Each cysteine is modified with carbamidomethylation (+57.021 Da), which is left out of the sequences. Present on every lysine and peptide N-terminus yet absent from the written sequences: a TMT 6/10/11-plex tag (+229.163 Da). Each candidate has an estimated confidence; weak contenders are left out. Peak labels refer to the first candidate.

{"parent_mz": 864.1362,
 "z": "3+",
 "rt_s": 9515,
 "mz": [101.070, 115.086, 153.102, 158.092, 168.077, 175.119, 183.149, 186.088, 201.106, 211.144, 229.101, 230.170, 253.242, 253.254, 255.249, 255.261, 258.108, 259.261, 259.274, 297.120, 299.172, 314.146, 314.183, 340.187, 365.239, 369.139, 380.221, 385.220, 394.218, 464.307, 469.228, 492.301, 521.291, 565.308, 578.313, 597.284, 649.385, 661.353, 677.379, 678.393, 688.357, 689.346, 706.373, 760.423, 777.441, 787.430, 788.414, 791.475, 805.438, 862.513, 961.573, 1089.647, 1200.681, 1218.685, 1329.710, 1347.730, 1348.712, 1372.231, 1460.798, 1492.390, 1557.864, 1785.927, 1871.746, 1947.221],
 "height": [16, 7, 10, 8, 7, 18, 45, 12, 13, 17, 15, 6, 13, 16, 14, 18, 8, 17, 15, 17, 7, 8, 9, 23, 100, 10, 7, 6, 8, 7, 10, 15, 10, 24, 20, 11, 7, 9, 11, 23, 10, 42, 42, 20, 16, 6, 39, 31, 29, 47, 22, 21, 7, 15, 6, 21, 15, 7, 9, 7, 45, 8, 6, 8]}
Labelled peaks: [(175.119, "y_1"), (565.308, "y_5"), (678.393, "y_6"), (791.475, "y_7"), (862.513, "y_8"), (961.573, "y_9"), (1089.647, "y_10"), (1218.685, "y_11"), (1347.730, "y_12"), (1460.798, "y_13"), (1557.864, "y_14"), (706.373, "b_4"), (805.438, "b_5"), (158.092, "y_1-NH3"), (314.183, "y_3-NH3"), (385.220, "y_4-NH3"), (1200.681, "y_11-H2O"), (1329.710, "y_12-H2O"), (688.357, "b_4-H2O"), (689.346, "b_4-NH3"), (787.430, "b_5-H2O"), (788.414, "b_5-NH3"), (777.441, "a_5"), (183.149, "int. PI-CO"), (186.088, "int. GQ"), (201.106, "int. PM-CO"), (211.144, "int. PI"), (229.101, "int. PM"), (258.108, "int. EQ"), (299.172, "int. QVA"), (340.187, "int. PIE"), (469.228, "int. PIEE"), (597.284, "int. PIEEQ"), (101.070, "Imm-Q"), (230.170, "whole tag")]
Suggested sequence: QGQYVPMPIEEQVAIIYAGVR
Assignment confidence: 0.95
Next best: none close
Formula: C115[13C]4H189N28[15N]O33S | Bonds covered: 13 of 20 | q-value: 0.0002 | From protein: ATP synthase subunit alpha (MGAL_10B056553, A0A8B6CRC1) | Protein positions: 471-491 | Organism: Mytilus galloprovincialis

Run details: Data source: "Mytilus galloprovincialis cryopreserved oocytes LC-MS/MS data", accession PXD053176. The material is from Mytilus galloprovincialis. Conditions of this sample: material: oocytes; multiplexed conditions: seawater control, DMSO 1.5 M, ethylene glycol 1.5 M, each cryoprotectant with flash freezing or monitored slow freezing; fraction: 6. Protein digestion was performed with trypsin. Source instrument: LTQ Orbitrap Elite.